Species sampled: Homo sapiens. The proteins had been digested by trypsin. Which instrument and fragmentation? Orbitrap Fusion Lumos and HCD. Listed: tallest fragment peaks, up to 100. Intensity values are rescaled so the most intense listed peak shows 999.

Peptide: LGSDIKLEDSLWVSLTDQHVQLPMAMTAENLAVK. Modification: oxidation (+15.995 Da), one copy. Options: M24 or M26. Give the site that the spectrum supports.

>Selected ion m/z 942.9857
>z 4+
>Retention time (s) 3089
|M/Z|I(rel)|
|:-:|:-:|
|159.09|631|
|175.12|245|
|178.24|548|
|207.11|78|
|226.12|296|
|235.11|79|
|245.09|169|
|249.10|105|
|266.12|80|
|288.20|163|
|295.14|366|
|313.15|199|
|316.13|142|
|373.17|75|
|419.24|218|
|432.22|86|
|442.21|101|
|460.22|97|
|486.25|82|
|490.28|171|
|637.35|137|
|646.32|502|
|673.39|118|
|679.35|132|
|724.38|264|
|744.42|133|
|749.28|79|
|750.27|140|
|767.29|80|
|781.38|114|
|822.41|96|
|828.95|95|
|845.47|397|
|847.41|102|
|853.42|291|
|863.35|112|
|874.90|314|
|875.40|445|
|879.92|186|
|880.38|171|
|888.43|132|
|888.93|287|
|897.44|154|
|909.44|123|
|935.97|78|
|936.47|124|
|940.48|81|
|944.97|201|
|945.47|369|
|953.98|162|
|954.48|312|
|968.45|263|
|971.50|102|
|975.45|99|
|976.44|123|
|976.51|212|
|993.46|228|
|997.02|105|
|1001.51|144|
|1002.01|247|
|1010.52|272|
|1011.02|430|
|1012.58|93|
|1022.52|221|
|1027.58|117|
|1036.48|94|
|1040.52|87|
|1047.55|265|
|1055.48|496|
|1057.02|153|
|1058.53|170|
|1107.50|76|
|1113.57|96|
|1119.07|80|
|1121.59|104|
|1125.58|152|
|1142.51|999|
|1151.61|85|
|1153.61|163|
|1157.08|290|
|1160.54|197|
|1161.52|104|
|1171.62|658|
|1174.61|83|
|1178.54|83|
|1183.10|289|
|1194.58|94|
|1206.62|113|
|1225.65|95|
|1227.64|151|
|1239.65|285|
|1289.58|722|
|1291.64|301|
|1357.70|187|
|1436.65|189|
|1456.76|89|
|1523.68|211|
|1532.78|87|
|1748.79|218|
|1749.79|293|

Looking at y9 at 976.51 and y10 at 1047.55, the match is with M24, not with M26. The site is M24: LGSDIKLEDSLWVSLTDQHVQLPM(+15.99)AMTAENLAVK.

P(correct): 99%
Peak identities: 673.39 (y6) | 744.42 (y7) | 845.47 (y8) | 976.51 (y9) | 1047.55 (y10) | 1194.58 (y11) | 1291.64 (y12) | 646.32 (y12++) | 1532.78 (y14) | 1057.02 (y19++) | 1113.57 (y20++) | 1157.08 (y21++) | 1206.62 (y22++) | 373.17 (b4) | 486.25 (b5) | 971.50 (b9) | 1058.53 (b10) | 1171.62 (b11) | 1357.70 (b12) | 679.35 (b12++) | 1456.76 (b13) | 828.95 (b15++) | 1119.07 (b20++) | 1183.10 (b21++) | 1239.65 (b22++) | 1227.64 (y12-CH4SO) | 940.48 (y17-NH3++) | 1174.61 (y22-CH4SO++) | 954.48 (b9-NH3) | 1040.52 (b10-H2O) | 1153.61 (b11-H2O) | 316.13 (internal PM(+15.99)A) | 159.09 (Imm-W)